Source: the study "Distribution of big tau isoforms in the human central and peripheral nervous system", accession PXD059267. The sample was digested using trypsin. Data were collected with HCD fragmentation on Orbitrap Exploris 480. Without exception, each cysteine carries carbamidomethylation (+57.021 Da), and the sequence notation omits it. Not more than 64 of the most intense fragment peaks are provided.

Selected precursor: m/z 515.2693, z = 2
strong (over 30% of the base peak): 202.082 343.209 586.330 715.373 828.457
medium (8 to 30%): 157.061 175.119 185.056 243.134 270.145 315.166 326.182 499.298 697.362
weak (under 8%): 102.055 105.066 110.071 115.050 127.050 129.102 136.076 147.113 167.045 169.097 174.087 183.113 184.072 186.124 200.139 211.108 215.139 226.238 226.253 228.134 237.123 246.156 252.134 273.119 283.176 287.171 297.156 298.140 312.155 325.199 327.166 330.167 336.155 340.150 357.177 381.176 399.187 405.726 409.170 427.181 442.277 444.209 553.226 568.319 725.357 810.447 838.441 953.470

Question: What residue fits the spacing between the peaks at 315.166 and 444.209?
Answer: Delta = 129.043; match: glutamate (E) (residue mass 129.043).

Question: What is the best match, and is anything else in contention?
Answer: {"SNLESGVPAR": "99%"}

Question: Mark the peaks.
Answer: y1 (175.119); y2 (246.156); y3 (343.209); y4 (442.277); y5 (499.298); y6 (586.330); y7 (715.373); y8 (828.457); b2 (202.082); b3 (315.166); b4 (444.209); y3-H2O (325.199); y3-NH3 (326.182); y6-H2O (568.319); y7-H2O (697.362); y8-H2O (810.447); y8-H2O++ (405.726); b2-H2O (184.072); b2-NH3 (185.056); b3-H2O (297.156); b3-NH3 (298.140); b4-NH3 (427.181); a2 (174.087); a3 (287.171); PA internal (169.097); NL-CO internal (200.139); LE-CO internal (215.139); NL internal (228.134); LE internal (243.134); LES-H2O internal (312.155); LES internal (330.167); NLE internal (357.177); immonium E (102.055)

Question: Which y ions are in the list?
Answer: y1, y2, y3, y4, y5, y6, y7 and y8.